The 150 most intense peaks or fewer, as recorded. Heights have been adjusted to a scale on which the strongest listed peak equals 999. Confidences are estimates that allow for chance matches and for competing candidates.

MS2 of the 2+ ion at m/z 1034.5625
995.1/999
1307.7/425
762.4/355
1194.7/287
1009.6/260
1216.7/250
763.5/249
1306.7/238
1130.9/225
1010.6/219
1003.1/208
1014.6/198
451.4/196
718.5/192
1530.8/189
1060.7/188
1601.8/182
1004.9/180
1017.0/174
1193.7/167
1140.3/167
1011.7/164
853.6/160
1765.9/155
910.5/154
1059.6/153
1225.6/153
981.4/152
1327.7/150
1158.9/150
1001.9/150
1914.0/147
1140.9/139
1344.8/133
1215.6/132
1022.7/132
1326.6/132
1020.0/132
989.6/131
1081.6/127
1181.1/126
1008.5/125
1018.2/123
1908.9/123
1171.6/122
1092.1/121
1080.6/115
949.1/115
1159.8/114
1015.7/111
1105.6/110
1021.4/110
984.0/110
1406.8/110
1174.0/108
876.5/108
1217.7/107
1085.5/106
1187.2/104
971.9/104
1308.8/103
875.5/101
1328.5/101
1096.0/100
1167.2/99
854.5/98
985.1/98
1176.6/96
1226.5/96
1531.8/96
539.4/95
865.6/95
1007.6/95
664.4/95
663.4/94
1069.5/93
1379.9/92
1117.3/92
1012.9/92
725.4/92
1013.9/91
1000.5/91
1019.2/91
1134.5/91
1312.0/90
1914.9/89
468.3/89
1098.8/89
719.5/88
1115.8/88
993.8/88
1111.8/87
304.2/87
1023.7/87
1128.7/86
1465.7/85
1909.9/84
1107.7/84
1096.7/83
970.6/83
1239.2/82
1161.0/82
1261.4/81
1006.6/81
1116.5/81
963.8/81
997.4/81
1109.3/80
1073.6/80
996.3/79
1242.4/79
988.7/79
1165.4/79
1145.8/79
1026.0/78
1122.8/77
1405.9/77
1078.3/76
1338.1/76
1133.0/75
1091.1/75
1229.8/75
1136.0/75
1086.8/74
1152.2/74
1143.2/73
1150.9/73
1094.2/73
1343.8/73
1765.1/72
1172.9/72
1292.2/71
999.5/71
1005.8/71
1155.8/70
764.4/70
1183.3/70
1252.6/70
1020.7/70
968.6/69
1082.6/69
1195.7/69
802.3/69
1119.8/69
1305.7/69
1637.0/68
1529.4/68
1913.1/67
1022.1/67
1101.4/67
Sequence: [TMTpro]-YAWQGVALLPFVDER, probability 99%
Mods: a TMTpro tag on the N-terminus
Monoisotopic mass: 2067.1114 Da
Precursor error: -0.5 ppm
Share of listed intensity explained: 14%
Protein: 5'-3' exoribonuclease 2 (XRN2, Q9H0D6)
Residues: 642-656
Taxon: Homo sapiens
Neutral mass: 2067.110 Da
Order not shown by the fragments: P10-D13, E14-R15
Annotation:
* 304.2 = y2
* 762.4 = y6
* 875.5 = y7
* 1059.6 = y9
* 1215.6 = y11
* 1343.8 = y12
* 468.3 = b1
* 539.4 = b2
* 725.4 = b3
* 853.6 = b4
* 910.5 = b5
* 1009.6 = b6
* 1080.6 = b7
* 1193.7 = b8
* 1306.7 = b9
* 1765.1 = b13
* 1176.6 = b8-17
* 854.5 = b4 13C

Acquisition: The analysed material came from Homo sapiens. Trypsin digestion with RapiGest, TMTpro 16plex labelling, C18 SPE, Accucore150 column 180 min gradient, Orbitrap Fusion Lumos, MS3 TMT with real-time search. Conditions of this sample: strain: HEK293T; material: cultured cells; extract: AHA-labelled newly synthesized proteins, streptavidin enrichment. Protein cleavage by trypsin. The instrument was Orbitrap Fusion Lumos, and the fragmentation method was CID. Fragment m/z values are accurate only to about 0.5.